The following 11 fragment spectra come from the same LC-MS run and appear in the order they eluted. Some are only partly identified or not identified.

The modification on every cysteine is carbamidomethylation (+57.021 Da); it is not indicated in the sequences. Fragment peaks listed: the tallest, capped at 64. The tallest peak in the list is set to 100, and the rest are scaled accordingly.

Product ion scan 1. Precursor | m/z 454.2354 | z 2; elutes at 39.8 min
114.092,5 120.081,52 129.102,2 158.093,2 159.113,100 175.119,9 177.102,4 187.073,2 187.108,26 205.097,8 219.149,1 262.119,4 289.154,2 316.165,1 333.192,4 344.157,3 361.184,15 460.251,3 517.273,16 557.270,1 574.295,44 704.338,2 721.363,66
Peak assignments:
120.081 → Imm-F
158.093 → y1-NH3
159.113 → a2
175.119 → y1
177.102 → int(FG-CO)
187.073 → int(GE)
187.108 → b2
205.097 → int(FG)
262.119 → int(FGG)
316.165 → b3-H2O
344.157 → y3-NH3
361.184 → y3
460.251 → y4
517.273 → y5
557.270 → y6-NH3
574.295 → y6
704.338 → y7-NH3
721.363 → y7
Matches:
* SVFGGVGER - 0.99
PTMs: none
Precursor error: +0.3 ppm
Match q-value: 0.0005
Neutral mass: 906.456 Da
Cleavage: one end was not made by the enzyme

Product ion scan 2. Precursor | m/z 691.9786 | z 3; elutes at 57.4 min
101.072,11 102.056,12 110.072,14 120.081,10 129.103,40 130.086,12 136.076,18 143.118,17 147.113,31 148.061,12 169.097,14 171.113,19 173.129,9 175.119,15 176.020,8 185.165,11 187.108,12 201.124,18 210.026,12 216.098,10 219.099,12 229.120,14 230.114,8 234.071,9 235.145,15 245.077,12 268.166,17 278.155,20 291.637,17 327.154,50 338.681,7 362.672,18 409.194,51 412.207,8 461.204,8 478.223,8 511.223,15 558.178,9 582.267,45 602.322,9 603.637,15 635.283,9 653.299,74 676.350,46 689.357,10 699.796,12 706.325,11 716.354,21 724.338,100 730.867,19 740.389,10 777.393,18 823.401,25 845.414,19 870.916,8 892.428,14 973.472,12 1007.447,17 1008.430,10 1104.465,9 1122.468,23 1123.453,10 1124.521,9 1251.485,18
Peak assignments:
102.056 → Imm-E
110.072 → Imm-H
129.103 → y1-H2O
130.086 → y1-NH3
143.118 → int(AV-CO)
147.113 → y1
169.097 → int(PA)
171.113 → int(AV)
201.124 → int(VE-CO)
216.098 → int(SGA)
229.120 → int(VE)
230.114 → int(ASA)
245.077 → int(ED)
268.166 → int(PAV)
278.155 → y2
291.637 → b7++
327.154 → b8++
338.681 → y6++
362.672 → b9++
409.194 → y3
412.207 → b10++
511.223 → b6
582.267 → b7
635.283 → b8-H2O
653.299 → b8
676.350 → y6
699.796 → b15++
706.325 → b9-H2O
724.338 → b9
777.393 → y7
823.401 → b10
892.428 → y8
1007.447 → y9
1104.465 → y10-H2O
1122.468 → y10
Matches:
* HSGASAAAAVEDDDTPAVMMK - 0.99
PTMs: none
Precursor error: -0.2 ppm
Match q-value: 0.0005
Neutral mass: 2072.914 Da
Cleavage: one end was not made by the enzyme

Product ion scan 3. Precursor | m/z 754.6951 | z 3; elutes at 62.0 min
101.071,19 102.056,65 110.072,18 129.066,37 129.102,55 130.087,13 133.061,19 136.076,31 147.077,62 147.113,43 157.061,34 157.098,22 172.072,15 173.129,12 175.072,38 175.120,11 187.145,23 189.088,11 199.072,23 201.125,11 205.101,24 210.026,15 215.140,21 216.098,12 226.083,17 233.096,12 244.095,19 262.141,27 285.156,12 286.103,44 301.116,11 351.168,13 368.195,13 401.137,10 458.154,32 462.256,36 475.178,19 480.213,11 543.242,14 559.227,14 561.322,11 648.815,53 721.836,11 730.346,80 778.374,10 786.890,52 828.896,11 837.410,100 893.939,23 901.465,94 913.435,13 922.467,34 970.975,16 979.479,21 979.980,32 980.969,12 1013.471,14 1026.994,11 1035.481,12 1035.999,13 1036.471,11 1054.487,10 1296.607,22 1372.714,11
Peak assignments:
102.056 → Imm-E
110.072 → Imm-H
129.102 → y1-H2O
130.087 → y1-NH3
136.076 → Imm-Y
147.077 → a2
147.113 → y1
157.061 → b2-H2O
172.072 → int(NG)
173.129 → int(SL-CO)
175.072 → b2
187.145 → int(LT-CO)
201.125 → int(SL)
215.140 → int(LT)
216.098 → int(EN-CO)
226.083 → int(EN-H2O)
244.095 → int(EN)
262.141 → y2
285.156 → int(NGL)
286.103 → b3-H2O
301.116 → int(ENG)
401.137 → b4-NH3
458.154 → b5-NH3
462.256 → y4
475.178 → b5
561.322 → y5
648.815 → y12++
721.836 → y13-NH3++
730.346 → y13++
778.374 → y14-NH3++
786.890 → y14++
828.896 → y15-NH3++
837.410 → y15++
901.465 → y8
922.467 → y17++
970.975 → y18-NH3++
979.479 → y18++
979.980 → y18++ M+1
1296.607 → y12
Matches:
* SSENGLTLYSNGHPNEVSLDK picked at isotope +1 - 0.98
PTMs: none
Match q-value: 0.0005
Neutral mass: 2261.063 Da (M+1 peak)

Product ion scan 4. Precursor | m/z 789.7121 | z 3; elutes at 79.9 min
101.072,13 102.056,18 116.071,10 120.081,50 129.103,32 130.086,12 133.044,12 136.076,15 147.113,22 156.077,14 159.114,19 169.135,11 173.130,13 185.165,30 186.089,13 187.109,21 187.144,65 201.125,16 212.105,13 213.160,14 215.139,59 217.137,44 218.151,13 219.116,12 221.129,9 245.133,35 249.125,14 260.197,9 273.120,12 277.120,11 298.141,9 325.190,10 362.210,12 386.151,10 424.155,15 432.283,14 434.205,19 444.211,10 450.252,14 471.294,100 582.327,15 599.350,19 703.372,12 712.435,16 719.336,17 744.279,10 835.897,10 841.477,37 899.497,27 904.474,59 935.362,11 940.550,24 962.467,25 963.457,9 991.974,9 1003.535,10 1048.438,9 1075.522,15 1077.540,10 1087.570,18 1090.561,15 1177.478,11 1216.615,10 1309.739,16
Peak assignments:
102.056 → Imm-E
120.081 → Imm-F
129.103 → y1-H2O
130.086 → y1-NH3
133.044 → Imm-C(cam)
147.113 → y1
201.125 → y2-NH3
218.151 → y2
221.129 → a2
249.125 → b2
432.283 → y4
434.205 → b4
904.474 → y9
935.362 → b8
1003.535 → y10
1048.438 → b9
1090.561 → y11
1177.478 → b10
Matches:
* FTANPEDCIEVSVDGSNVTIAK picked at isotope +1 - 0.99
PTMs: only the fixed ones
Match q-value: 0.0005
Neutral mass: 2366.114 Da (M+1 peak)

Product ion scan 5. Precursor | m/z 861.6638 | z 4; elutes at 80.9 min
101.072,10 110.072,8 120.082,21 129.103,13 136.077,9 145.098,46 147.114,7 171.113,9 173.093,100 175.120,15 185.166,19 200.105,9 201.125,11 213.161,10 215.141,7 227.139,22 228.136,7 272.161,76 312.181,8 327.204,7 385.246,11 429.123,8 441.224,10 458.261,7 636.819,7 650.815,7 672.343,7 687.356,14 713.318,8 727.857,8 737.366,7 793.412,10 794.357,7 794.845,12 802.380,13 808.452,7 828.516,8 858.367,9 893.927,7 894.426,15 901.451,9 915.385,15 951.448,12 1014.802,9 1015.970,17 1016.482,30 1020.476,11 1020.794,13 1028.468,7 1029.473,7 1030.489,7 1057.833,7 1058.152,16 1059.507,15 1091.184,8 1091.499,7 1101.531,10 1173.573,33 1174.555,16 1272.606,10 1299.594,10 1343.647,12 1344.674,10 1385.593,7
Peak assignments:
101.072 → Imm-Q
110.072 → Imm-H
120.082 → Imm-F
145.098 → a2
171.113 → int(AV)
173.093 → b2
175.120 → y1
185.166 → int(VI-CO)
200.105 → int(QA)
201.125 → int(TV)
213.161 → int(VI)
272.161 → b3
312.181 → y2
385.246 → b4
441.224 → y3
636.819 → y11++
672.343 → y12++
687.356 → y5
727.857 → y13-NH3++
802.380 → y6
893.927 → y16++
894.426 → y16++ M+1
901.451 → y7
951.448 → y17++
1015.970 → y18++
1057.833 → y29+++
1059.507 → y9
1173.573 → y10
1299.594 → b13
1343.647 → y12
Matches:
* TAVIGSRAPEDSDIEDSDIQAVNGTVDFVEHR picked at isotope +1 - 0.95
PTMs: none
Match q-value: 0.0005
Neutral mass: 3442.626 Da (M+1 peak)

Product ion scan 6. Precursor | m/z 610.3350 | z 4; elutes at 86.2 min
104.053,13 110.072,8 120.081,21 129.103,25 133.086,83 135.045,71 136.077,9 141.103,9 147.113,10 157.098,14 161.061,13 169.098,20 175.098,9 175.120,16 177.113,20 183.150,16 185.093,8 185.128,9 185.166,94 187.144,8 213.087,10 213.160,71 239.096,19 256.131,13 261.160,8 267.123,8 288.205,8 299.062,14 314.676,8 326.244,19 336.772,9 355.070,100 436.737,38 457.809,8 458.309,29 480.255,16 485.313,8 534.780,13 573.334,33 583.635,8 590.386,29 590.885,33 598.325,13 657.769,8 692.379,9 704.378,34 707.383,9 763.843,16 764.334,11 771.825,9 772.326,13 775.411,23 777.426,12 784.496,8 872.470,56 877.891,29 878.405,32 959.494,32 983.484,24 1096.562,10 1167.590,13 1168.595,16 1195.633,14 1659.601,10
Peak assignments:
104.053 → Imm-M
175.120 → y1
185.166 → a2
213.160 → b2
256.131 → int(SPA)
288.205 → y2
326.244 → b3
436.737 → y8++
458.309 → y4
480.255 → y9++
573.334 → y5
598.325 → b11++
704.378 → y6
775.411 → y7
872.470 → y8
959.494 → y9
1195.633 → b11
Matches:
* IVLVSAREDPDLAVSPAMDGLLR picked at isotope +1 - 0.99
PTMs: none
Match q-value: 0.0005
Neutral mass: 2437.311 Da (M+1 peak)

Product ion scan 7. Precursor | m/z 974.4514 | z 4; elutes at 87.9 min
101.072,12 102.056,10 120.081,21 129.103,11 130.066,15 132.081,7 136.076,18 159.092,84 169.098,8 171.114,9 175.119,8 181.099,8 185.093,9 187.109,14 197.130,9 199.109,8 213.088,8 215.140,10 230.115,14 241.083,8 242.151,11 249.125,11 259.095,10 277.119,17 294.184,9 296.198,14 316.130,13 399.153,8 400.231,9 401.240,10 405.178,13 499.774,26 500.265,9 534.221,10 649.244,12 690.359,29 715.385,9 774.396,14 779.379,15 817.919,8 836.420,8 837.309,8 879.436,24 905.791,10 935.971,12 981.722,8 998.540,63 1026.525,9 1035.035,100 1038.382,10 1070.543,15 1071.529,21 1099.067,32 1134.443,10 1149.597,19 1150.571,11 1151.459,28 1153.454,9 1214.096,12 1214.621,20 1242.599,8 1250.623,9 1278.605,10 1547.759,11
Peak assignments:
101.072 → Imm-Q
102.056 → Imm-E
120.081 → Imm-F
159.092 → Imm-W
169.098 → int(AP)
171.114 → int(PT-CO)
175.119 → y1
181.099 → int(PT-H2O)
185.093 → int(PS)
187.109 → int(SV)
197.130 → int(TI-H2O)
199.109 → int(PT)
213.088 → int(DP)
215.140 → int(TI)
230.115 → int(TGA)
241.083 → int(EE-H2O)
249.125 → a2
259.095 → int(EE)
277.119 → b2
316.130 → int(WE)
401.240 → int(ISLS)
405.178 → b3
499.774 → y9++
500.265 → y4
534.221 → b4
649.244 → b5
690.359 → y19+++
715.385 → y6
779.379 → y14++
837.309 → b7
879.436 → y16++
935.971 → y17++
998.540 → y9
1026.525 → y19-NH3++
1035.035 → y19++
1038.382 → b9
1070.543 → y20++
1099.067 → y21++
1134.443 → b10-NH3
1149.597 → y22++
1151.459 → b10
1214.096 → y23++
1242.599 → y11
1278.605 → y24++
Matches:
* FEQEDGMSNLWEETGAPTISLSDLEDPSVSKTHSR picked at isotope +2 - 0.98
PTMs: none
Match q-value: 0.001
Neutral mass: 3893.776 Da (M+2 peak)

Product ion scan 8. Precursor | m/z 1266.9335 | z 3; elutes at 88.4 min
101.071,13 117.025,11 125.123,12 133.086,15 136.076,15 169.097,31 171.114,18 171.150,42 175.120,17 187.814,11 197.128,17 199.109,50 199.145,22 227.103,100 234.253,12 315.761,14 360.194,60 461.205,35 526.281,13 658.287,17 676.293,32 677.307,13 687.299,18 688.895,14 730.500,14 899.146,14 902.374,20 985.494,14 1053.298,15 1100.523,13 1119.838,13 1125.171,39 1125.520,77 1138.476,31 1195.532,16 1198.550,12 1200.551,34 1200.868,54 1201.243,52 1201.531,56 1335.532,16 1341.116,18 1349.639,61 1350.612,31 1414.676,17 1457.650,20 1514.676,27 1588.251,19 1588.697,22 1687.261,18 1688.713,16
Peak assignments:
101.071 → Imm-Q
171.150 → a2
175.120 → y1
199.145 → b2
360.194 → y4
461.205 → int(PTFD)
687.299 → int(PEPTFD)
1100.523 → b11
1138.476 → y22++
1200.551 → y35+++
1341.116 → y26-NH3++
1349.639 → y26++
1514.676 → y30++
1588.251 → y31++
1687.261 → y33++
Matches:
* VVPEPTFDSGAPVLIGVADLDNQEHSQGSSMEMGGAR picked at isotope +1 - 0.60
Neutral mass: 3797.779 Da (M+1 peak)

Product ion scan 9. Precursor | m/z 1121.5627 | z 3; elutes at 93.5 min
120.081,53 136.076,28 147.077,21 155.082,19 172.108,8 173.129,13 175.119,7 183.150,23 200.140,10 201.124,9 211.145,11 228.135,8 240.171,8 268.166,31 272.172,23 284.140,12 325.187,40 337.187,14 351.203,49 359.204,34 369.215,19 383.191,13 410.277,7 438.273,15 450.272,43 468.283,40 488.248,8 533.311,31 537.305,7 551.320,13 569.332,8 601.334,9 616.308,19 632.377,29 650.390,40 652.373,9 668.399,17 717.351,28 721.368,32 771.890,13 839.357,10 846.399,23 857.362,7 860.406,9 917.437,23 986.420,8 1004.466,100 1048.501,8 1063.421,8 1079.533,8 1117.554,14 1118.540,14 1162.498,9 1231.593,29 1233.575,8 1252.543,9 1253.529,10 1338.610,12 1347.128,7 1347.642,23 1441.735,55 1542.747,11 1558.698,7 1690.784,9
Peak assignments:
120.081 → Imm-F
155.082 → int(PG)
173.129 → a2
175.119 → y1
183.150 → int(IP-CO)
200.140 → int(IN-CO)
201.124 → b2
211.145 → int(IP)
228.135 → int(IN)
268.166 → int(IPG)
272.172 → y2
325.187 → int(PIN)
337.187 → b4-H2O
359.204 → y3
369.215 → int(PGLT)
438.273 → int(PINI)
450.272 → b5-H2O
468.283 → b5
488.248 → y4
551.320 → b6-H2O
569.332 → b6
616.308 → y6
650.390 → b7-H2O
668.399 → b7
717.351 → y7
721.368 → y14++
771.890 → y15++
846.399 → y8
917.437 → y9
1004.466 → y10
1117.554 → y11
1231.593 → y12
1347.128 → y27++
1441.735 → y14
Matches:
* SIPGLTVPSPDSGATGSFFTPINISAETGAESPR picked at isotope +2 - 0.99
PTMs: none
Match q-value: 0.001
Neutral mass: 3361.666 Da (M+2 peak)

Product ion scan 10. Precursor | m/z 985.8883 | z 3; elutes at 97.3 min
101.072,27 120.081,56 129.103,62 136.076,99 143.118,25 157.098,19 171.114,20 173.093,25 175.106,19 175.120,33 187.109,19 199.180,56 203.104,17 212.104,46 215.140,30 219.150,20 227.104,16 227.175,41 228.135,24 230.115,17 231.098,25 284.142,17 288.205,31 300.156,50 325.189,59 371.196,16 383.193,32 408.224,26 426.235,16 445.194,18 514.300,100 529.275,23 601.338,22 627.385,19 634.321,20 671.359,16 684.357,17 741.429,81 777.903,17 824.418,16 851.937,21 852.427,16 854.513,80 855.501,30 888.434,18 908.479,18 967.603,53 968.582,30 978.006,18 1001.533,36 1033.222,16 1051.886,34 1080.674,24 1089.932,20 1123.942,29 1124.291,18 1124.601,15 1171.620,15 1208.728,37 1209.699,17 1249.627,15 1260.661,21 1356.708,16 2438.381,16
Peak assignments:
101.072 → Imm-Q
120.081 → Imm-F
175.120 → y1
199.180 → a2
227.175 → b2
228.135 → int(VGA)
288.205 → y2
325.189 → int(NLP)
445.194 → int(TEVD)
514.300 → y4
627.385 → y5
671.359 → b6
741.429 → y6
824.418 → b15++
854.513 → y7
967.603 → y8
1080.674 → y9
1208.728 → y11
Matches:
* LITEVDISQNKFSGDVGALLLNLPELR picked at isotope +1 - 0.90
PTMs: none
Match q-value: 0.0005
Neutral mass: 2954.643 Da (M+1 peak)

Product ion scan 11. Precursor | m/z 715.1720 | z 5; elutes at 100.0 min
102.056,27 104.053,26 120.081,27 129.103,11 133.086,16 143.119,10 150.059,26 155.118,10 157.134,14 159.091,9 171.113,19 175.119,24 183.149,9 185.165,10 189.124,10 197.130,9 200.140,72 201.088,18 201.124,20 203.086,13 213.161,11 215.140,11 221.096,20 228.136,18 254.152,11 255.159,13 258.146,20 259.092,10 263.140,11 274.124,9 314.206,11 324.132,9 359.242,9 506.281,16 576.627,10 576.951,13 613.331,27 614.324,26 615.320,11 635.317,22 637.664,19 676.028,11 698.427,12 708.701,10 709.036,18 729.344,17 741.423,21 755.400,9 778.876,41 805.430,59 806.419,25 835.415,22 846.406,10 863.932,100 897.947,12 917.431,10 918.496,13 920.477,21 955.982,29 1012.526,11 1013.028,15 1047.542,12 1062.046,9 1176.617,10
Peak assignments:
102.056 → Imm-E
104.053 → Imm-M
175.119 → y1
274.124 → int(AMA)
324.132 → b3
359.242 → y3
506.281 → y4
615.320 → y11-H2O++
635.317 → y5
637.664 → b19+++
729.344 → b14++
741.423 → y7-CH4SO
778.876 → b15++
805.430 → y7
835.415 → b16++
863.932 → b17++
918.496 → y8
920.477 → b18++
955.982 → b19++
1012.526 → b20++
1013.028 → b20++ M+1
1047.542 → y9
1062.046 → b21++
Matches:
* ADHLDKGESHQAPAVLGIALVAMAEELGLEM[+15.9949]AIR - 0.90
PTMs: oxidation on M31
Precursor error: +1.7 ppm
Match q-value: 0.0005
Neutral mass: 3570.824 Da
Cleavage: one end was not made by the enzyme

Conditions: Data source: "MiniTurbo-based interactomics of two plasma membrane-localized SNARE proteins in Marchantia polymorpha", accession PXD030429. Derived from Marchantia polymorpha. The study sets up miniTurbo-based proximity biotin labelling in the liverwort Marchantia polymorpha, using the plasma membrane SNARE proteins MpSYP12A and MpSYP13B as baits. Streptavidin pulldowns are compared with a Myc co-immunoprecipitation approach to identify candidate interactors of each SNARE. Digestion protease: trypsin. Fragmentation by HCD; spectra measured on Q Exactive.